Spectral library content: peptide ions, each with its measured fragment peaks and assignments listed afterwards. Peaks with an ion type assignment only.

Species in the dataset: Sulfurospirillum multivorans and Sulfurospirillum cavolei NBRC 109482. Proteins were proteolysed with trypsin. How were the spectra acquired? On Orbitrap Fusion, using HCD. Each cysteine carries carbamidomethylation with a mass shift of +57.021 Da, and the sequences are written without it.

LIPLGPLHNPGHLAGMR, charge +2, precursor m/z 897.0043
110.07	2	immonium H
157.13	1	internal LA-CO
175.12	4	y1
183.15	4	internal IP-CO
185.13	2	internal LA
199.18	6	a2
211.14	2	internal IP
227.18	4	b2
268.17	5	internal PLG
324.23	2	b3
363.18	2	y3
381.25	2	internal IPLG
434.22	1	y4
478.30	3	internal PLGPL
545.27	3	y10++
547.30	2	y5
615.36	5	internal PLGPLH
650.34	7	y12++
678.85	17	y13++
735.39	3	y14++
783.92	100	y15++
838.44	22	y8
840.46	3	y16++
841.53	1	b8
888.49	1	p-NH3++
952.48	12	y9
955.57	2	b9
1089.54	9	y10
1202.62	1	y11
1299.68	6	y12
1356.70	7	y13
1469.78	2	y14
1566.83	4	y15
Conf.: 99%

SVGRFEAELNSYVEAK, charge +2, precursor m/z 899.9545
129.10	52	y1-H2O
130.09	21	y1-NH3
136.08	57	immonium Y
147.11	52	y1
159.11	13	a2
187.11	10	b2
200.14	13	y2-H2O
201.12	8	y2-NH3
218.15	100	y2
229.12	13	internal VE
251.10	8	internal SY
300.16	6	internal VEA
329.18	47	y3-H2O
347.19	52	y3
400.23	12	b4
446.26	34	y4
495.26	9	b9++
552.28	13	b10++
586.79	44	b11-H2O++
595.79	36	b11++
609.33	14	y5
668.32	14	b12-H2O++
668.82	14	b12-H2O++ 13C
676.34	24	b6
677.32	12	b12++
696.36	16	y6
726.86	8	b13++
747.38	13	b7
810.40	11	y7
876.42	39	b8
890.95	22	p-H2O++
891.45	33	p-NH3++
923.48	10	y8
989.51	34	b9
1052.53	6	y9
1103.55	26	b10
1123.56	11	y10
1162.58	9	a11
1172.57	16	b11-H2O
1190.58	38	b11
1325.65	16	a12
1353.64	47	b12
1399.68	6	y12
1424.72	25	a13
1452.71	36	b13
1553.76	10	a14
1581.76	51	b14
1652.79	18	b15
Conf.: 99%

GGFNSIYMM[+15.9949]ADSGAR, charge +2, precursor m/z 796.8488
120.08	42	immonium F
136.08	9	immonium Y
175.12	6	y1
202.08	10	internal NS
262.12	28	b3
297.16	6	internal NSI-H2O
303.18	5	y3
315.17	5	internal NSI
319.14	3	internal GFN
331.14	11	internal FNS-H2O
334.11	5	internal M[+15.9949]AD
349.15	4	internal FNS
376.16	7	b4
390.21	31	y4
445.18	8	b5-H2O
446.17	6	b5-NH3
463.19	11	b5
505.24	10	y5
548.28	6	a6
558.27	7	b6-H2O
559.25	5	b6-NH3
576.27	21	b6
659.31	12	y7-CH4SO
723.31	25	y7
790.35	30	y8-CH4SO
854.35	45	y8
953.42	83	y9-CH4SO
1017.41	100	b9
1066.50	16	y10-CH4SO
1130.50	19	y10
1153.53	16	y11-CH4SO
1217.53	16	y11
1267.58	4	y12-CH4SO
1331.57	4	y12
Conf.: 98%

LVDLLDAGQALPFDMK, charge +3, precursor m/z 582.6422
129.07	5	internal AG
129.10	6	y1-H2O
130.09	3	y1-NH3
147.11	7	y1
185.17	34	a2
186.09	9	internal GQ
187.07	4	internal DA
201.12	11	internal DL-CO
213.16	14	b2
217.13	4	internal PF-CO
229.12	14	internal DL
245.13	4	internal PF
257.12	7	internal AGQ
278.15	23	y2
300.16	3	internal LDA
319.15	11	y5++
328.16	2	internal AGQA
328.19	21	b3
342.20	8	internal DLL
360.16	40	internal PFD
372.15	4	internal DAGQ
393.18	13	y3
413.28	5	a4
441.27	11	b4
457.23	6	internal DLLD
466.24	2	y8-H2O++
473.24	3	internal LPFD
491.20	8	internal PFDM
526.36	2	a5
540.25	9	y4
554.36	7	b5
619.29	5	y5-H2O
637.30	100	y5
669.38	12	b6
740.42	6	b7
750.39	17	y6
797.44	3	b8
821.42	19	y7
925.50	5	b9
996.54	5	b10
1006.50	4	y9
1077.54	2	y10
1192.57	3	y11
Conf.: 99%